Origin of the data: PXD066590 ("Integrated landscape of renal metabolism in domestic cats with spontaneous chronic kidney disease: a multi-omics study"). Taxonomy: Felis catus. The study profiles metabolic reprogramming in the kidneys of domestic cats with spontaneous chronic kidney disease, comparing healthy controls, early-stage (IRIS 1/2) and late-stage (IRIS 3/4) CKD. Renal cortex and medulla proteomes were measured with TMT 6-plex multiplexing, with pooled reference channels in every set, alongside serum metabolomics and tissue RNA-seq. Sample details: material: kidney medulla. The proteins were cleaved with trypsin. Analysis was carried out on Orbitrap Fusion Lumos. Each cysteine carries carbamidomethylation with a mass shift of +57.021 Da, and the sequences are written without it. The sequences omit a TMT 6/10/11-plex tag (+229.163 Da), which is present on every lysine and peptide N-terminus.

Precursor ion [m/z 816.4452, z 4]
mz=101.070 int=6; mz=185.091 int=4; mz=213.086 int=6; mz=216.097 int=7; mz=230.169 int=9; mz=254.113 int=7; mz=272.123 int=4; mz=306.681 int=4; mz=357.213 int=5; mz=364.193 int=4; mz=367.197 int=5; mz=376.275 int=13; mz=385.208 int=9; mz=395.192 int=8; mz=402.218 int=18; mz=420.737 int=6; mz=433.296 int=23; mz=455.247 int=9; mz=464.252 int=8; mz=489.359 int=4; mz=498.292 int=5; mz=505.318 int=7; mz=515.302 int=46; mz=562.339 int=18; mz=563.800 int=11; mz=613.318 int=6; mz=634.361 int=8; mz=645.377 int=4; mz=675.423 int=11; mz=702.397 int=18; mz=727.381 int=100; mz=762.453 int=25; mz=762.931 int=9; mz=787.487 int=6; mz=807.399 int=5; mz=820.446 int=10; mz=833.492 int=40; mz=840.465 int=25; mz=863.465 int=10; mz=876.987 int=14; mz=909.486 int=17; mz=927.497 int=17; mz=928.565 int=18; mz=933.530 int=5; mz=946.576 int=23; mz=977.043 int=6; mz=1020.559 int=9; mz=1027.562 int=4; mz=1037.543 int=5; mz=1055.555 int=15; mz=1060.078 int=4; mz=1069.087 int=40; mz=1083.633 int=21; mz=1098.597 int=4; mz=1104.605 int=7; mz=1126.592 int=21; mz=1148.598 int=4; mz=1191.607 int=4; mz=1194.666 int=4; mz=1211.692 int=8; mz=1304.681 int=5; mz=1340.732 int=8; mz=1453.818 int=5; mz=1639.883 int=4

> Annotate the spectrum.
101.070 → immonium Q
185.091 → internal PS
213.086 → internal PD
216.097 → internal SQ
230.169 → cleaved tag
254.113 → internal PSS-H2O
272.123 → internal PSS
376.275 → y1
385.208 → internal PSSL
402.218 → b2
433.296 → y2
498.292 → internal PSSLL
515.302 → b3
562.339 → y3
613.318 → internal PSSLLD
675.423 → y4
727.381 → b5
762.453 → y5
762.931 → y12++
820.446 → y13++
833.492 → y6
840.465 → b6
876.987 → y14++
909.486 → b7-H2O
927.497 → b7
928.565 → y7-H2O
933.530 → y15++
946.576 → y7
977.043 → y16++
1020.559 → y17++
1027.562 → a8
1037.543 → b8-H2O
1055.555 → b8
1060.078 → y18-H2O++
1069.087 → y18++
1083.633 → y8
1098.597 → a9
1104.605 → y19++
1126.592 → b9
1194.666 → y9-NH3
1211.692 → y9
1340.732 → y10
1453.818 → y11
1639.883 → y13

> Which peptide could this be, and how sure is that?
1. GDIPDLSQAPSSLLDALEQHLASLEGK (confident)

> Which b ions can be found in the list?
b2, b3, b5, b6, b7, b8 and b9.

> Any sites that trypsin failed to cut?
No missed sites.

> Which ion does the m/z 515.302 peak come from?
The ion at m/z 515.302 is b3, corresponding to the first 3 residues (GDI), charge 1+.